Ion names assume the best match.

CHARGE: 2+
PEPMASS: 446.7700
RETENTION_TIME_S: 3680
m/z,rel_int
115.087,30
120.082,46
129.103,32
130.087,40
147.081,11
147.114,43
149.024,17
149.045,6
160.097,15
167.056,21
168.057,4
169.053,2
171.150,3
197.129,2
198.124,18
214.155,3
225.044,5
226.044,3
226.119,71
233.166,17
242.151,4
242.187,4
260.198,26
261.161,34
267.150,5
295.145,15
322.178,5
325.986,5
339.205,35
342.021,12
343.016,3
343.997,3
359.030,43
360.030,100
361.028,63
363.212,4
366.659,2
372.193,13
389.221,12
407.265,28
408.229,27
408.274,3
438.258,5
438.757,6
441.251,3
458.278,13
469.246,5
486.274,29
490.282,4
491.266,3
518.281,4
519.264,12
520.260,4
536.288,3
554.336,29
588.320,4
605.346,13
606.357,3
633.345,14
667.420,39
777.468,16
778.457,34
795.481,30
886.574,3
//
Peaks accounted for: 120.082 Imm-F, 129.103 y1-H2O, 130.087 y1-NH3, 147.114 y1, 198.124 a2, 214.155 internal QL-CO, 226.119 b2, 233.166 internal LF-CO, 242.151 internal QL, 242.187 y2-H2O, 260.198 y2, 261.161 internal LF, 267.150 internal FF-CO, 295.145 internal FF, 322.178 b3-NH3, 339.205 b3, 389.221 internal QLF, 407.265 y3, 408.229 internal LFF, 438.258 parent-NH3++, 438.757 parent-NH3++ 13C, 458.278 a4, 469.246 b4-NH3, 486.274 b4, 536.288 internal QLFF, 554.336 y4, 605.346 a5, 633.345 b5, 667.420 y5, 778.457 y6-NH3, 795.481 y6
Best candidate: PQLFFLK (secure, 99%)
Modifications: none | Explained intensity: 62% | Bond coverage: 6 of 6 | Protein: Protein-arginine deiminase type-1 (PADI1, Q9ULC6) | Taxon: Homo sapiens | Precursor neutral mass: 891.525 Da | Order not shown by the fragments: none

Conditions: The analysed material came from Homo sapiens. Fragmentation: HCD.